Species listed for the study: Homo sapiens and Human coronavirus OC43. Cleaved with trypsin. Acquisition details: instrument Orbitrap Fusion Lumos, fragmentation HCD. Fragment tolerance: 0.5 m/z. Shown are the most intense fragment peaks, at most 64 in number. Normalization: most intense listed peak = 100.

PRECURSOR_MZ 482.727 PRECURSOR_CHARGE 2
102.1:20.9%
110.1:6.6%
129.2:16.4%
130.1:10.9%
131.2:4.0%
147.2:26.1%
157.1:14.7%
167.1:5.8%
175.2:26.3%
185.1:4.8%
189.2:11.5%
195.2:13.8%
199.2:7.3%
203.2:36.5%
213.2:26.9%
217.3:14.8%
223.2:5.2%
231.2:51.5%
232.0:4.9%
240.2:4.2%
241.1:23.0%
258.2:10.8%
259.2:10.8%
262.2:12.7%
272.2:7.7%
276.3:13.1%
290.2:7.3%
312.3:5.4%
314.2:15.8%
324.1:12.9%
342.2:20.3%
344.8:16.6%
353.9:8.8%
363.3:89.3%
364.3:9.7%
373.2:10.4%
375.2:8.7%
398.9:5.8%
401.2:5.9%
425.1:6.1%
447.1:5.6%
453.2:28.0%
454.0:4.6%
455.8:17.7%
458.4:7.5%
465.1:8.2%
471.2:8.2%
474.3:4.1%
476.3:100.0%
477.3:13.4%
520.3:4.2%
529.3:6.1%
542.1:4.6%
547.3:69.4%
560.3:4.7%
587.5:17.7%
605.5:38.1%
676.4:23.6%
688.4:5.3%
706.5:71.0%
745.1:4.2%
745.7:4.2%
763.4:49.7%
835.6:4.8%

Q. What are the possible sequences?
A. EETELSEK
Probability correct: 0.99

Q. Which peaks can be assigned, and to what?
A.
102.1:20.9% a1+
110.1:6.6% none
129.2:16.4% y1-H2O+
130.1:10.9% none
131.2:4.0% none
147.2:26.1% y1+
157.1:14.7% none
167.1:5.8% none
175.2:26.3% none
185.1:4.8% none
189.2:11.5% none
195.2:13.8% none
199.2:7.3% none
203.2:36.5% none
213.2:26.9% none
217.3:14.8% none
223.2:5.2% none
231.2:51.5% a2+
232.0:4.9% none
240.2:4.2% none
241.1:23.0% b2-H2O+
258.2:10.8% y2-H2O+
259.2:10.8% none
262.2:12.7% none
272.2:7.7% none
276.3:13.1% y2+
290.2:7.3% none
312.3:5.4% none
314.2:15.8% none
324.1:12.9% none
342.2:20.3% b3-H2O+
344.8:16.6% none
353.9:8.8% y6++
363.3:89.3% y3+
364.3:9.7% y3+ M+1
373.2:10.4% none
375.2:8.7% none
398.9:5.8% none
401.2:5.9% none
425.1:6.1% none
447.1:5.6% none
453.2:28.0% none
454.0:4.6% none
455.8:17.7% none
458.4:7.5% y4-H2O+
465.1:8.2% none
471.2:8.2% b4-H2O+
474.3:4.1% none
476.3:100.0% y4+
477.3:13.4% y4+ M+1
520.3:4.2% none
529.3:6.1% none
542.1:4.6% none
547.3:69.4% none
560.3:4.7% none
587.5:17.7% none
605.5:38.1% y5+
676.4:23.6% none
688.4:5.3% y6-H2O+
706.5:71.0% y6+
745.1:4.2% none
745.7:4.2% none
763.4:49.7% none
835.6:4.8% y7+